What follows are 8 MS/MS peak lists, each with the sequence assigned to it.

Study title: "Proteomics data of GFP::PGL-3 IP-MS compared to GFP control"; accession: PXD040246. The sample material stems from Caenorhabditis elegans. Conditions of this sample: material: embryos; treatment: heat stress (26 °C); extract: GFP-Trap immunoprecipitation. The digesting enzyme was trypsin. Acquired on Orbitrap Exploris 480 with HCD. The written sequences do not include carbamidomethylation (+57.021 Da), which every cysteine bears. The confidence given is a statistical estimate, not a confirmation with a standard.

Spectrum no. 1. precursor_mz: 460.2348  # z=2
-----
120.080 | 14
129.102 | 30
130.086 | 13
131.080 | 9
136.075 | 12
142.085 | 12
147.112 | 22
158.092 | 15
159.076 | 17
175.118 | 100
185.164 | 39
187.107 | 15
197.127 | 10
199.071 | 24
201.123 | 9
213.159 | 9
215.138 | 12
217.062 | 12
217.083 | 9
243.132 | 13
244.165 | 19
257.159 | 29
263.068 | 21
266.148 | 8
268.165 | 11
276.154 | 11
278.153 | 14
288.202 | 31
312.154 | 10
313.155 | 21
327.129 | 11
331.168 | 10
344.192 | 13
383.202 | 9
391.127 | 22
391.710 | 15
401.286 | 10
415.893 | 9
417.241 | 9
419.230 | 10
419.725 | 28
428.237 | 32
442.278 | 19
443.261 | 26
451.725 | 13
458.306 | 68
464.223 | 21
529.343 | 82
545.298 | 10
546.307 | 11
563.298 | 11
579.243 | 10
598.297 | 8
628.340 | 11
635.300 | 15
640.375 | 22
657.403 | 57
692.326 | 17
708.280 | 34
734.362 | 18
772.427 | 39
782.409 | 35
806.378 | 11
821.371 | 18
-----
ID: LNEVMSAR
Conf.: 0.90
Could also be: none
Molecular formula: C37H66N12O13S
Precursor error: -4.6 ppm
Species: Caenorhabditis elegans
Observed mass: 918.455 Da
What each peak is:
158.092  y(1)-NH3
175.118  y(1)
451.725  precursor-NH3^2+
464.223  y(4)
563.298  y(5)
692.326  y(6)
806.378  y(7)

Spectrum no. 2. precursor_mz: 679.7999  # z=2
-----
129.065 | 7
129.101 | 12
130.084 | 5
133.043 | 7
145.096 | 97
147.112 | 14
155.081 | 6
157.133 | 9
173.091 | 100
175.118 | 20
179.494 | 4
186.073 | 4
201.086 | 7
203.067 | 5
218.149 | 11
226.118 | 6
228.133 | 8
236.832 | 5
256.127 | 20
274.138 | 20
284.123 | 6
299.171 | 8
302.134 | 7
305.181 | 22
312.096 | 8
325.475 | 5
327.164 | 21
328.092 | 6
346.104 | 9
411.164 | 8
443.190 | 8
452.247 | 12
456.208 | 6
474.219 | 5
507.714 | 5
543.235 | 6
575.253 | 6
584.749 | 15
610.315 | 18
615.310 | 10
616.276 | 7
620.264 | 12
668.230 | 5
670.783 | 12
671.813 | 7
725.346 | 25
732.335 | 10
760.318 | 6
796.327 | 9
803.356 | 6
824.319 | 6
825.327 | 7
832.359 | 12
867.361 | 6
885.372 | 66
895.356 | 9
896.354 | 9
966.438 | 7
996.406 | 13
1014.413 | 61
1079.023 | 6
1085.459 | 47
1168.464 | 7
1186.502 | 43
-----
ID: TATAECDSAFSAK
Conf.: 0.99
Could also be: none
Molecular formula: C55H87N15O23S
Precursor error: +2.4 ppm
Species: Caenorhabditis elegans
Observed mass: 1357.585 Da
What each peak is:
129.101  y(1)-H2O
130.084  y(1)-NH3
133.043  Imm-C(cam)
145.096  a(2)
147.112  y(1)
155.081  b(2)-H2O
173.091  b(2)
201.086  internal AE
203.067  internal DS
218.149  y(2)
256.127  b(3)-H2O
274.138  b(3)
284.123  internal TAE-H2O
302.134  internal TAE
305.181  y(3)
327.164  b(4)-H2O
443.190  y(8)^2+
452.247  y(4)
456.208  b(5)-H2O
474.219  b(5)
507.714  y(9)^2+
543.235  y(10)^2+
584.749  y(11)-H2O^2+
610.315  y(6)
620.264  y(12)-H2O^2+
670.783  precursor-H2O^2+
725.346  y(7)
867.361  y(8)-H2O
885.372  y(8)
996.406  y(9)-H2O
1014.413  y(9)
1085.459  y(10)
1186.502  y(11)

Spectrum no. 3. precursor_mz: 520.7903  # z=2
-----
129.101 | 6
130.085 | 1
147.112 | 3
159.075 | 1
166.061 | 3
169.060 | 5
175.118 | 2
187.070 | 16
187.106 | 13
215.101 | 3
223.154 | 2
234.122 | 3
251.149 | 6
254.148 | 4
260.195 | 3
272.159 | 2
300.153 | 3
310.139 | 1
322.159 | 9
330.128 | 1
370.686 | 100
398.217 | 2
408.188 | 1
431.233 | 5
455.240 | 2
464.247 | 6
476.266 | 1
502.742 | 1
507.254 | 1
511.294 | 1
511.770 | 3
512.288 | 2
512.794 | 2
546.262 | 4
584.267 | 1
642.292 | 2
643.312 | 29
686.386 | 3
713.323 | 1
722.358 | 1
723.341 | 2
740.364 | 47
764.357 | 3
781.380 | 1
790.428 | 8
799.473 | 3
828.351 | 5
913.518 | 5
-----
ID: LHSQVSELK
Conf.: 0.90
Could also be: none
Molecular formula: C45H77N13O15
Precursor error: -0.2 ppm
Species: Caenorhabditis elegans
Observed mass: 1039.566 Da
What each peak is:
129.101  y(1)-H2O
130.085  y(1)-NH3
147.112  y(1)
223.154  a(2)
251.149  b(2)
260.195  y(2)
455.240  y(8)-H2O^2+
464.247  y(8)^2+
476.266  y(4)
764.357  b(7)-NH3
781.380  b(7)
790.428  y(7)

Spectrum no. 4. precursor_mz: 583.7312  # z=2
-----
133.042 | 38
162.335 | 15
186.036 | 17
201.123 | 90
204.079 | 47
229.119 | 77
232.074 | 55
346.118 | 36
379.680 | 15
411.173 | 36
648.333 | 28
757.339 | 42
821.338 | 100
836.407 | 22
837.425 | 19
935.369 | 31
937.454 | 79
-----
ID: CANPQCM(ox)NR
Conf.: 0.90
Could also be: none
Molecular formula: C42H71N17O16S3
Precursor error: +4.4 ppm
Species: Caenorhabditis elegans
Observed mass: 1165.448 Da
What each peak is:
133.042  a(1)
204.079  a(2)
232.074  b(2)
346.118  b(3)
411.173  y(6)^2+
757.339  y(6)-CH4SO
821.338  y(6)

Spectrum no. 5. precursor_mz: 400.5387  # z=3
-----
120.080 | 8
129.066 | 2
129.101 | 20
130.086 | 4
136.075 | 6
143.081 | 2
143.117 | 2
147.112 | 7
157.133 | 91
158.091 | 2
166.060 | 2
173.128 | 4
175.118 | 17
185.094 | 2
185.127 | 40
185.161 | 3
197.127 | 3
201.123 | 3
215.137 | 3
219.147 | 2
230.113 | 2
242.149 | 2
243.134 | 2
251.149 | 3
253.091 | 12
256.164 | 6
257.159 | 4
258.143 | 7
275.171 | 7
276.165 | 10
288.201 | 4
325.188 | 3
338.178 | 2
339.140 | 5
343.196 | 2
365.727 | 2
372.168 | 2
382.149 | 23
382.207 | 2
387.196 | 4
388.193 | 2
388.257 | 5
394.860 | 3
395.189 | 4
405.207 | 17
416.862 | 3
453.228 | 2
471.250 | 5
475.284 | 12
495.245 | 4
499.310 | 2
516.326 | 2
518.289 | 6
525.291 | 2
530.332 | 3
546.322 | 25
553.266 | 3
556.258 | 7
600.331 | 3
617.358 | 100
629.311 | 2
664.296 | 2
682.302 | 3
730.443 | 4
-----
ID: SNHLTELETR
Conf.: 0.90
Could also be: none
Molecular formula: C49H82N16O19
Precursor error: +0.0 ppm
Species: Caenorhabditis elegans
Observed mass: 1198.594 Da
What each peak is:
158.091  y(1)-NH3
175.118  y(1)
276.165  y(2)
339.140  b(3)
387.196  y(3)-H2O
394.860  precursor-NH3^3+
405.207  y(3)
518.289  y(4)
553.266  b(5)
664.296  b(6)-H2O

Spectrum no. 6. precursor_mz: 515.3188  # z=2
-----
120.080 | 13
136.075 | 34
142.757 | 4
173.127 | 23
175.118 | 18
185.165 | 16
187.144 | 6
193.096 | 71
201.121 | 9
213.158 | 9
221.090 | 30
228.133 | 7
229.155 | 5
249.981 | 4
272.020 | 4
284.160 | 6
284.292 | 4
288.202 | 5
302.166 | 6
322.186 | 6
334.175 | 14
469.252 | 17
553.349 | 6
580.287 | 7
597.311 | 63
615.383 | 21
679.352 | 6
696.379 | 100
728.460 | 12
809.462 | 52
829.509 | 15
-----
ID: SLTLVELVR
Conf.: 0.98
Could also be: none
Molecular formula: C46H84N12O14
Precursor error: +0.1 ppm
Species: Caenorhabditis elegans
Observed mass: 1028.623 Da
What each peak is:
173.127  a(2)
175.118  y(1)
201.121  b(2)
284.160  b(3)-H2O
302.166  b(3)
615.383  y(5)
728.460  y(6)
829.509  y(7)

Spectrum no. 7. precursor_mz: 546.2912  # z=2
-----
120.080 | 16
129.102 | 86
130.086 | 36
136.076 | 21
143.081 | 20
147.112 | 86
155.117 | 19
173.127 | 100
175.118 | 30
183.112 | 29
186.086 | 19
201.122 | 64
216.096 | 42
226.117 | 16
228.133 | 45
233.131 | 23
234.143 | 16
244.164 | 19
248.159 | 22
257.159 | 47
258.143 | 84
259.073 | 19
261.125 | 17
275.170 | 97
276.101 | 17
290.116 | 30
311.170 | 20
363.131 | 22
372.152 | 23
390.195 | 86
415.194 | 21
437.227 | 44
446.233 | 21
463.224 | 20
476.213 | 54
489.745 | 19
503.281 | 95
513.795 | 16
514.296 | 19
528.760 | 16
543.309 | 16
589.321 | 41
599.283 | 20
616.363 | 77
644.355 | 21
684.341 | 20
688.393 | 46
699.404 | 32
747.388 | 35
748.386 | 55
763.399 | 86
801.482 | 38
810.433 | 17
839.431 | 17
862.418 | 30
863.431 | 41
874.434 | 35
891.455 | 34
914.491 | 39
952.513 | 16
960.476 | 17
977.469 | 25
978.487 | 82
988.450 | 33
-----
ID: LSQM(ox)ILDQK
Conf.: 0.99
Could also be: none
Molecular formula: C46H82N12O16S
Precursor error: -1.3 ppm
Species: Caenorhabditis elegans
Observed mass: 1090.568 Da
What each peak is:
129.102  y(1)-H2O
130.086  y(1)-NH3
147.112  y(1)
173.127  a(2)
183.112  b(2)-H2O
201.122  b(2)
216.096  internal SQ
233.131  internal M(ox)I-CO
257.159  y(2)-H2O
258.143  y(2)-NH3
261.125  internal M(ox)I
275.170  y(2)
276.101  internal QM(ox)
311.170  b(3)-H2O
363.131  internal SQM(ox)
390.195  y(3)
437.227  y(7)-H2O^2+
446.233  y(7)^2+
476.213  b(4)
489.745  y(8)^2+
503.281  y(4)
616.363  y(5)
699.404  y(6)-CH4SO
763.399  y(6)
874.434  y(7)-NH3
891.455  y(7)
914.491  y(8)-CH4SO
960.476  y(8)-H2O
978.487  y(8)

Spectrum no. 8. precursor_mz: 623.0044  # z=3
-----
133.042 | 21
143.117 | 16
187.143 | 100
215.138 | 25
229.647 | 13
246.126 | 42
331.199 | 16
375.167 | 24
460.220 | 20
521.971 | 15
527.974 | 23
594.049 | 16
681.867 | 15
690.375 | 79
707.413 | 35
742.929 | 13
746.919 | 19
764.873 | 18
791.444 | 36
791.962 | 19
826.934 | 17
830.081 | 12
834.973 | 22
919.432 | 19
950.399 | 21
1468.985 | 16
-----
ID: TLCIPLDQPKQELPSK
Conf.: 0.90
Could also be: none
Molecular formula: C82H139N21O26S
Precursor error: -0.4 ppm
Species: Caenorhabditis elegans
Observed mass: 1865.991 Da
What each peak is:
133.042  Imm-C(cam)
187.143  a(2)
215.138  b(2)
331.199  y(3)
375.167  b(3)
681.867  y(12)-NH3^2+
690.375  y(12)^2+
746.919  y(13)^2+
826.934  y(14)^2+